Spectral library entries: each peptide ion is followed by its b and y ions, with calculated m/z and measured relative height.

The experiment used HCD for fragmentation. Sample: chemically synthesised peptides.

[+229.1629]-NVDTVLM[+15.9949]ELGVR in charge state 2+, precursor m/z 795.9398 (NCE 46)
175.1190  809 = y1
274.1874  70 = y2
331.2088  150 = y3
344.2131  889 = b1
443.2816  260 = b2
444.2929  589 = y4
558.3085  999 = b3
573.3355  190 = y5
659.3562  809 = b4
758.4246  719 = b5
871.5087  300 = b6
1018.5441  20 = b7

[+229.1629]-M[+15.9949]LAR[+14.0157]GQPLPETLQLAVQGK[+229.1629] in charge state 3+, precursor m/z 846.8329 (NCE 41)
217.1522  10 = y2(2+)
376.2757  320 = y1
377.2056  40 = b1
394.7361  20 = b5(2+)
433.2972  999 = y2
458.7654  90 = b6(2+)
490.2897  40 = b2
507.2918  50 = b7(2+)
543.3477  70 = y8(2+)
561.3558  879 = y3
563.8339  160 = b8(2+)
660.4242  529 = y4
676.8815  170 = b10(2+)
727.4053  190 = b11(2+)
731.4613  589 = y5
783.9474  80 = b12(2+)
788.4650  20 = b5
844.5453  280 = y6
847.9767  90 = b13(2+)
916.5236  30 = b6
972.6039  110 = y7
1081.6466  20 = y18(2+)
1085.6880  40 = y8
1126.6604  50 = b8
1412.8311  40 = y11

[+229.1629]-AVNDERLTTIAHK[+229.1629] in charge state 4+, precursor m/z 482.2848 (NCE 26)
257.1710  240 = y2(2+)
292.6895  90 = y3(2+)
376.2757  150 = y1
390.2503  30 = y8(3+)
433.2645  999 = y9(3+)
450.2792  10 = y6(2+)
457.7483  10 = b6(2+)
506.8213  20 = y7(2+)
513.3347  100 = y2
517.6212  30 = b12(3+)
584.3718  30 = y3
615.3380  90 = b9(2+)
629.3456  240 = b4
671.8801  90 = b10(2+)
707.3986  150 = b11(2+)

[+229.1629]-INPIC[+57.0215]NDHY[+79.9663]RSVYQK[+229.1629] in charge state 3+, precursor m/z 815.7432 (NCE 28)
343.2543  280 = b1
376.2757  130 = y1
457.2972  240 = b2
504.3343  70 = y2
505.3032  30 = y6(2+)
626.8181  20 = y7(2+)
667.3976  140 = y3
695.3475  999 = y8(2+)
752.8610  50 = y9(2+)
796.8657  70 = b10(2+)
840.3818  30 = b11(2+)
853.4981  50 = y5
889.8978  110 = y11(2+)
971.4476  30 = b13(2+)
994.9662  130 = y13(2+)
1035.4769  50 = b14(2+)
1051.9877  150 = y14(2+)
1056.5345  240 = b7

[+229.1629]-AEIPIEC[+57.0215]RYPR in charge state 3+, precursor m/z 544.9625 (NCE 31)
175.1190  120 = y1
272.1717  90 = y2
296.1717  20 = y4(2+)
301.2073  40 = b1
376.1870  999 = y5(2+)
430.2499  310 = b2
435.2350  100 = y3
440.7083  10 = y6(2+)
543.3340  769 = b3
591.3362  10 = y4
599.8262  150 = b8(2+)
602.3188  230 = y9(2+)
640.3867  30 = b4
666.8401  50 = y10(2+)
681.3579  70 = b9(2+)
729.8843  110 = b10(2+)
751.3668  30 = y5
753.4708  120 = b5
880.4094  20 = y6
882.5134  290 = b6
1090.5463  30 = y8